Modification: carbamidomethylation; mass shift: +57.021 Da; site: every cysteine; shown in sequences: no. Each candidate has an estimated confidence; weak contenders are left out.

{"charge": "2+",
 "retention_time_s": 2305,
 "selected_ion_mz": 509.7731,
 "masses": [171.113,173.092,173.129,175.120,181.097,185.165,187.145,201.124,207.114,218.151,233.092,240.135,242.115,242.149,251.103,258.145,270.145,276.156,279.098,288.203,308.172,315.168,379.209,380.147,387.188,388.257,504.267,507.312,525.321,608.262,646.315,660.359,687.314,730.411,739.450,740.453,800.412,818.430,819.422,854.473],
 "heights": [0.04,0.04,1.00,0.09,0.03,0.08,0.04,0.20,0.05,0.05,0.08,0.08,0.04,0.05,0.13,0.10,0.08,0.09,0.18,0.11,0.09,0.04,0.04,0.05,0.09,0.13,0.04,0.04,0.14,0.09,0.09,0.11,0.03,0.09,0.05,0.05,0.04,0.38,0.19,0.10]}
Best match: SIGTGVVEEK, good
Mods: none; Formula: C43H75N11O17; Precursor error: -2.5 ppm; Cleavages seen: 5 of 9; From protein: EF-hand domain-containing protein (THAPSDRAFT_21594, B8BWS3); Residues: 282-291
Assigned peaks:
internal IG 171.113
a2 173.129
b2 201.124
b3-H2O 240.135
b3 258.145
y2 276.156
internal GTGV 315.168
y3-H2O 387.188
y4 504.267
y6 660.359
y8-H2O 800.412
y8 818.430
Probably mixed in: YDTIHGIAK [z=2] - y2 218.151, b2 279.098, b3 380.147, y4 388.257, b6 687.314, y7 739.450, y8 854.473

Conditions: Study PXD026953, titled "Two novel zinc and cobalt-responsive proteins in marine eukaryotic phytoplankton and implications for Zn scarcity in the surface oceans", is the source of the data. The sample: organism: Thalassiosira pseudonana; strain: CCMP1335; material: whole cells; treatment: cobalt added (no zinc); time: log phase; medium: EDTA-buffered trace metal seawater medium. Digested with trypsin. Acquired on Q Exactive.